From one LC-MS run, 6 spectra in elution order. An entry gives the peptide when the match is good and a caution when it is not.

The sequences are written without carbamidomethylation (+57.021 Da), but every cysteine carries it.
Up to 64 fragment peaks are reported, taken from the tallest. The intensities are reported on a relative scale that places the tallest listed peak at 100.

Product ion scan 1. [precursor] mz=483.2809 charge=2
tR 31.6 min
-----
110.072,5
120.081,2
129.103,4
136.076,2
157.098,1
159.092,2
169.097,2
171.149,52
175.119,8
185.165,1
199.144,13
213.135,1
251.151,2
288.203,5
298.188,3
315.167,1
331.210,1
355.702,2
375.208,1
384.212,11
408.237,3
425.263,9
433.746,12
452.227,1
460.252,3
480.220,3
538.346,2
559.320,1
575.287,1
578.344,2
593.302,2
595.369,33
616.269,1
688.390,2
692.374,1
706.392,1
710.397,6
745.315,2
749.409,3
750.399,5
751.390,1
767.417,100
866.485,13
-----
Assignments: 110.072 Imm-H | 129.103 VG-CO internal | 157.098 VG internal | 171.149 a2 | 175.119 y1 | 199.144 b2 | 251.151 LH internal | 288.203 y2 | 298.188 y5++ | 355.702 y6++ | 375.208 y7-H2O++ | 384.212 y7++ | 408.237 y3-NH3 | 425.263 y3 | 433.746 y8++ | 538.346 y4 | 578.344 y5-NH3 | 595.369 y5 | 710.397 y6 | 749.409 y7-H2O | 767.417 y7 | 866.485 y8
Candidate sequences: {"VVGDGLHLR": "99%"}
Intensity explained: 88%

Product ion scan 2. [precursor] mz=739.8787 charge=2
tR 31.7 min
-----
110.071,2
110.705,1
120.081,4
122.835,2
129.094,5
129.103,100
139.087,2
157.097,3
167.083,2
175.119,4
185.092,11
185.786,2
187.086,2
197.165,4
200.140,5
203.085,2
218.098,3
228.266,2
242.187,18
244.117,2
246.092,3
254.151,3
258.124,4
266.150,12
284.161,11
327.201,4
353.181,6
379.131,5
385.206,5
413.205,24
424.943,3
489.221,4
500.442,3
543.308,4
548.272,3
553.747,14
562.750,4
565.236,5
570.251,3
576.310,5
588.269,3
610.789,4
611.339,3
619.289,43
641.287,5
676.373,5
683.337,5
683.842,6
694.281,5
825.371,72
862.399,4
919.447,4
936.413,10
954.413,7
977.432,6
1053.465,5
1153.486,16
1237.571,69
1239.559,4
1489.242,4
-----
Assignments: 120.081 Imm-F | 175.119 y1 | 610.789 y11-NH3++
Candidate sequences: {"[Acetyl]-AKSPVESPFTFAR": "45%", "KAAECKVDSIGSGR with an M+1 precursor": "10%", "another sequence or form": "45%"}

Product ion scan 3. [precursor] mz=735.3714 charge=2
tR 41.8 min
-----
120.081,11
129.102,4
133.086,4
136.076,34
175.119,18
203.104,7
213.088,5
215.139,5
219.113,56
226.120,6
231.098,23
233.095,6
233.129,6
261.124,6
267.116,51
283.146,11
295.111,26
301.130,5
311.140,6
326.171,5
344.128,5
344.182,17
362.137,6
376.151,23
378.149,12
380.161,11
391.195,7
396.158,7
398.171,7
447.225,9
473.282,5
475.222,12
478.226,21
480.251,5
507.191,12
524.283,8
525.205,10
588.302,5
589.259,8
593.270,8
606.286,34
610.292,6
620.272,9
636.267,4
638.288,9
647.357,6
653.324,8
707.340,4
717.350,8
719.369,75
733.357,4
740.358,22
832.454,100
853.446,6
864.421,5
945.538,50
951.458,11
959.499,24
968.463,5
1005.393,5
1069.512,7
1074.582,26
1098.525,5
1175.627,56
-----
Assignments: 136.076 Imm-Y | 175.119 y1 | 203.104 TE-CO internal | 213.088 TE-H2O internal | 231.098 TE internal | 233.095 MT internal | 267.116 a2 | 295.111 b2 | 326.171 TEI-H2O internal | 344.128 MTE-H2O internal | 344.182 TEI internal | 362.137 MTE internal | 378.149 b3-H2O | 391.195 y3 | 396.158 b3 | 475.222 MTEI internal | 478.226 y4 | 507.191 b4-H2O | 525.205 b4 | 589.259 y5-NH3 | 606.286 y5 | 610.292 a5 | 620.272 b5-H2O | 638.288 b5 | 719.369 y6 | 733.357 b6-H2O | 832.454 y7 | 945.538 y8 | 1074.582 y9 | 1175.627 y10
Candidate sequences: {"YMTEIIIQSSER": "99%"}
Intensity explained: 67%

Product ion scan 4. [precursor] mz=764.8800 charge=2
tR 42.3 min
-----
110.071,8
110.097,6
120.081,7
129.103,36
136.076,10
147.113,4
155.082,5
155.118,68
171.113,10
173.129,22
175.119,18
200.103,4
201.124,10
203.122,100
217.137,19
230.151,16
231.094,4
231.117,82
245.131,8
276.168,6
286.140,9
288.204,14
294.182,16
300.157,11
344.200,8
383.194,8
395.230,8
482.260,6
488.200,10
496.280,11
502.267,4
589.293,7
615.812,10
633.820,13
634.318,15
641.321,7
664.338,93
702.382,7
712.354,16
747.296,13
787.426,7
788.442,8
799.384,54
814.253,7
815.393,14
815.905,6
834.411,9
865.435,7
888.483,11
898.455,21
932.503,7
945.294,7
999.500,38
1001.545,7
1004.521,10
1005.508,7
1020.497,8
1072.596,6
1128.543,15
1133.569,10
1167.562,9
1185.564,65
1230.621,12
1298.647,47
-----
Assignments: 120.081 Imm-F | 171.113 LG internal | 173.129 TV-CO internal | 201.124 TV internal | 203.122 a2 | 217.137 ML-CO internal | 230.151 TK internal | 231.117 b2 | 245.131 ML internal | 294.182 y2 | 300.157 LGE internal | 344.200 b3 | 395.230 y3 | 496.280 y4 | 641.321 y12-NH3++ | 712.354 y6 | 799.384 y7 | 898.455 y8 | 999.500 y9 | 1128.543 y10 | 1167.562 y11-H2O | 1185.564 y11 | 1298.647 y12
Candidate sequences: {"VMLGETVSSETTKF": "99%"}
Intensity explained: 53%

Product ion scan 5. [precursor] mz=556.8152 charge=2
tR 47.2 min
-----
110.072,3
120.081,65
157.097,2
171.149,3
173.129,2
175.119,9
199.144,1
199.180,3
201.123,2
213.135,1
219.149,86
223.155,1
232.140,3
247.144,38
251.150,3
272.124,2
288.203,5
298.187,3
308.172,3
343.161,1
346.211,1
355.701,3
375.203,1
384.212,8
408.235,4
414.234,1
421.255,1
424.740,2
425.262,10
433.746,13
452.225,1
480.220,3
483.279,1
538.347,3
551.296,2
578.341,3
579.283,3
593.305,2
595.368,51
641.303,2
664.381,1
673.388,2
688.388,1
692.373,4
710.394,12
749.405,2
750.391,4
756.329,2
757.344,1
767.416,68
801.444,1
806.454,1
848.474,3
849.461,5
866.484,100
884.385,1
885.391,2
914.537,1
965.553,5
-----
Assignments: 110.072 Imm-H | 120.081 Imm-F | 157.097 VG internal | 171.149 VV-CO internal | 175.119 y1 | 199.144 VV internal | 219.149 a2 | 223.155 LH-CO internal | 247.144 b2 | 251.150 LH internal | 272.124 VGD internal | 288.203 y2 | 298.187 y5++ | 308.172 GLH internal | 343.161 GDGL internal | 346.211 b3 | 355.701 y6++ | 375.203 y7-H2O++ | 384.212 y7++ | 408.235 y3-NH3 | 421.255 GLHL internal | 424.740 y8-H2O++ | 425.262 y3 | 433.746 y8++ | 483.279 y9++ | 538.347 y4 | 578.341 y5-NH3 | 595.368 y5 | 710.394 y6 | 749.405 y7-H2O | 750.391 y7-NH3 | 767.416 y7 | 848.474 y8-H2O | 849.461 y8-NH3 | 866.484 y8 | 965.553 y9
Candidate sequences: {"FVVGDGLHLR": "99%"}
Intensity explained: 92%

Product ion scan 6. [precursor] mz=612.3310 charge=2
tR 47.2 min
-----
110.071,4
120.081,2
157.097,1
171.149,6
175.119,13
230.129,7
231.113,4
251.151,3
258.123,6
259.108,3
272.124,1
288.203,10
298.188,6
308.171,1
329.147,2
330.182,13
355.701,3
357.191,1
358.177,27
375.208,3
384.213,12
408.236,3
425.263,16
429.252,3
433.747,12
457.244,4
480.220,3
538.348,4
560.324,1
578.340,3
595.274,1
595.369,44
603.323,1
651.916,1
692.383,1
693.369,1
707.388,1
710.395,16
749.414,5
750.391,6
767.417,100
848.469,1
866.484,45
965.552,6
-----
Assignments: 110.071 Imm-H | 120.081 Imm-F | 157.097 VG internal | 175.119 y1 | 231.113 a2 | 251.151 LH internal | 259.108 b2 | 272.124 VGD internal | 288.203 y2 | 298.188 y5++ | 308.171 GLH internal | 329.147 VGDG internal | 330.182 a3 | 355.701 y6++ | 358.177 b3 | 375.208 y7-H2O++ | 384.213 y7++ | 408.236 y3-NH3 | 425.263 y3 | 429.252 a4 | 433.747 y8++ | 457.244 b4 | 538.348 y4 | 578.340 y5-NH3 | 595.369 y5 | 603.323 prec-H2O++ | 692.383 y6-H2O | 693.369 y6-NH3 | 710.395 y6 | 750.391 y7-NH3 | 767.417 y7 | 848.469 y8-H2O | 866.484 y8 | 965.552 y9
Candidate sequences: {"[Gln->pyro-Glu]-QFVVGDGLHLR": "99%"}
Intensity explained: 92%

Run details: Organism(s): Homo sapiens. Dissociation method: HCD.